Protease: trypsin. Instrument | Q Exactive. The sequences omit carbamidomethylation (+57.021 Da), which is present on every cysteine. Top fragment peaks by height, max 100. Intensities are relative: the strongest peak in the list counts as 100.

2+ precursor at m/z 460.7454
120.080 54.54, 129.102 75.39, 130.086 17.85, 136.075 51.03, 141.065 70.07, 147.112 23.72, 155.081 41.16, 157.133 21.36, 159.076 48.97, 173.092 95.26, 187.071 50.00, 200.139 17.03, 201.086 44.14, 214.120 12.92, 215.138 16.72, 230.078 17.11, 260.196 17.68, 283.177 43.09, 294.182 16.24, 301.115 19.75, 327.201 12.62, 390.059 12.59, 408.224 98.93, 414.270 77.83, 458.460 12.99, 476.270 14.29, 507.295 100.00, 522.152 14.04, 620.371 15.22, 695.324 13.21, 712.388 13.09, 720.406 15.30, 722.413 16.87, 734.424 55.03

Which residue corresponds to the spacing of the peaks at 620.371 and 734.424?
Gap: 114.053 | Match: asparagine (N) | Residue mass: 114.043

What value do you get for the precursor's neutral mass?
First m/z − 1.00728, then × 2: 919.476 Da.

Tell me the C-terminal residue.
Lysine, written K.

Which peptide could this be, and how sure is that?
ADNLVNFK [99%]

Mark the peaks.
{"147.112": "y1", "294.182": "y2", "408.224": "y3", "507.295": "y4", "620.371": "y5", "734.424": "y6", "187.071": "b2", "301.115": "b3", "129.102": "y1-H2O", "130.086": "y1-NH3", "159.076": "a2", "214.120": "int VN", "230.078": "int DN", "327.201": "int NLV", "120.080": "F immonium"}